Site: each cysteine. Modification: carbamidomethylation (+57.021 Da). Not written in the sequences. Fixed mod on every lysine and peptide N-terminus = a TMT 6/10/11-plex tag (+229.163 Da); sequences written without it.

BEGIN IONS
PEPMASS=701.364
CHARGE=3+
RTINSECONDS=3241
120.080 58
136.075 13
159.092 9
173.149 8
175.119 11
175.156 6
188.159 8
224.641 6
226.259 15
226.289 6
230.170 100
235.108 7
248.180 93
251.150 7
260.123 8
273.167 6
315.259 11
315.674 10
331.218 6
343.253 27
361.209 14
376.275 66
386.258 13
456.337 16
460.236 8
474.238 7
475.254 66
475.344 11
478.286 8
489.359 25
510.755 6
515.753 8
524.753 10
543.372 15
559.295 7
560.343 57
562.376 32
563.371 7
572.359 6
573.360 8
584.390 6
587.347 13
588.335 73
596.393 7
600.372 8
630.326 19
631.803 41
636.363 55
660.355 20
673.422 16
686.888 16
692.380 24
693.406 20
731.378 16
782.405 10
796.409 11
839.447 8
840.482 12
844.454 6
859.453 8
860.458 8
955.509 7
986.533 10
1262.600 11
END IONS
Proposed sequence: RDEWMTVDFMSVK
Confidence in the match: 0.99
Modifications: only the fixed ones
Molecular formula: C88[13C]8H150N20[15N]2O26S2
Calculated monoisotopic mass: 2101.0742 Da
Intensity explained: 33%
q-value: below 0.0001
Protein: CWF19-like protein 2 (CWF19L2, Q2TBE0)
Protein's organism: Homo sapiens
Measured neutral mass: 2101.070 Da
Order not fixed by the main ion series: R1-D2, W4-M5
Ion assignments:
376.275  y1
475.344  y2
562.376  y3
693.406  y4
840.482  y5
955.509  y6
251.150  b2²⁺
315.674  b3²⁺
474.238  b5²⁺
524.753  b6²⁺
1262.600  b8
631.803  b8²⁺
515.753  b6-H2O²⁺
120.080  imm(F)
159.092  imm(W)
230.170  whole tag

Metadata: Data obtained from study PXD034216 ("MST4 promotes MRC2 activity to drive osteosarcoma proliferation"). Organism of origin: Homo sapiens. Experimental condition: strain: SaOS-2; material: osteosarcoma cells; tmt mix: MST4 overexpression and empty vector control, three replicates each. Digestion: trypsin. Instrument: Orbitrap Fusion; fragmentation: HCD.